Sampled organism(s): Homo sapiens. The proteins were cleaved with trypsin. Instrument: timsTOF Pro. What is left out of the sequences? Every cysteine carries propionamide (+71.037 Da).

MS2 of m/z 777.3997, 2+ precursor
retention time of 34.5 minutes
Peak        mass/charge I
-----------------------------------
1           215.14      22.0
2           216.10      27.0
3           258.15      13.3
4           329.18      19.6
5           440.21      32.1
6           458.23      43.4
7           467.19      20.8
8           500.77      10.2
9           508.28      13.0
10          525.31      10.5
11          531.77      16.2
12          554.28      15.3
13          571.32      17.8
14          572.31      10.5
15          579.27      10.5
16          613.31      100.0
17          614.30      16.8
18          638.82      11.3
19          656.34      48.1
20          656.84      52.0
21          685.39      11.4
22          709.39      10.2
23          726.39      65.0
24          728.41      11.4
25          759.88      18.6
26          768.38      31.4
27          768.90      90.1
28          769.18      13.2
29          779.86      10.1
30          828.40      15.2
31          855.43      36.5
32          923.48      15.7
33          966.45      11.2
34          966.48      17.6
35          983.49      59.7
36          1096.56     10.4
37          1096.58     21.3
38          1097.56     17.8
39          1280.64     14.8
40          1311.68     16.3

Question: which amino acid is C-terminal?
That is lysine (K).

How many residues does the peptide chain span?
A total of 13 residues.

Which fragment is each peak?
- 258.15: y2-NH3
- 440.21: b4-H2O
- 458.23: b4
- 554.28: b5-NH3
- 613.31: y5
- 656.34: y11(2+)
- 726.39: y6
- 768.38: prec-H2O(2+)
- 768.90: prec-NH3(2+)
- 828.40: b7
- 855.43: y7
- 923.48: b8-H2O
- 966.45: y8-NH3
- 983.49: y8
- 1096.58: y9
- 1311.68: y11

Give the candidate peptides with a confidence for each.
ELSQLQELSNHQK (high, 99%)

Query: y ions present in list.
y5, y6, y7, y8, y9 and y11.

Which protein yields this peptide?
Kinesin heavy chain isoform 5C (KIF5C, O60282), residues 532 to 544.